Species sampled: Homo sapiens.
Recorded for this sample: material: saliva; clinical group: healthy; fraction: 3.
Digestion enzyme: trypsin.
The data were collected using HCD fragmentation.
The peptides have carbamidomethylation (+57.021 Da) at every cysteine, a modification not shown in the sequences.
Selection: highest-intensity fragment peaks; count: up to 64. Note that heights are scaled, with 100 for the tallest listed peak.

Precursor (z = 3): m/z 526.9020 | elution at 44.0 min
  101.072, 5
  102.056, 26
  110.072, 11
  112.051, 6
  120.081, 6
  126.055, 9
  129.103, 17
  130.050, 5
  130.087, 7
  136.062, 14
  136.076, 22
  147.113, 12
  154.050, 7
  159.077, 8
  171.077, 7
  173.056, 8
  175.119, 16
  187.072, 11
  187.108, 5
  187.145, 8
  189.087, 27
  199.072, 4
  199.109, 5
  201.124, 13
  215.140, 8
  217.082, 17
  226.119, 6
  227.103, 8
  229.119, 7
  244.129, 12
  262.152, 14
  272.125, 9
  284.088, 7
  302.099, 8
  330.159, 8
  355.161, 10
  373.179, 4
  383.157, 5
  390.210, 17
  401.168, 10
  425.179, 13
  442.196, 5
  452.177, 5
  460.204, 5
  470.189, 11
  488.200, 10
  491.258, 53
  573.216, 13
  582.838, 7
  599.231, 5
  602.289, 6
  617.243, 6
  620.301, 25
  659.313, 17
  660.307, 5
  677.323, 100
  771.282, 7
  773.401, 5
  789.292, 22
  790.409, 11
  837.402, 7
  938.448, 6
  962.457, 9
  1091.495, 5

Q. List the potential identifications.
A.
* SEDGVEGDLGETQSR, very strong

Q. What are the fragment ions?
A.
101.072: immonium Q
102.056: immonium E
159.077: int(EG-CO)
173.056: int(DG)
175.119: y1
187.072: int(EG)
189.087: a2
199.072: b2-H2O
201.124: int(VE-CO)
217.082: b2
229.119: int(VE)
262.152: y2
272.125: int(DGV)
284.088: int(EDG-H2O)
302.099: int(EDG)
330.159: y6-H2O 2+
390.210: y3
401.168: int(EDGV)
460.204: a5
470.189: b5-H2O
488.200: b5
491.258: y4
599.231: b6-H2O
602.289: y5-H2O
617.243: b6
620.301: y5
659.313: y6-H2O
677.323: y6
771.282: b8-H2O
789.292: b8
790.409: y7
962.457: y9
1091.495: y10

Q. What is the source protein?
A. Neuroblast differentiation-associated protein AHNAK (AHNAK, Q09666), residues 135 to 149.

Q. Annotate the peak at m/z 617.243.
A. What appears at m/z 617.243 is b6, namely the first 6 residues (SEDGVE), charge 1+.

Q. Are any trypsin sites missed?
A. Missed cleavages: none.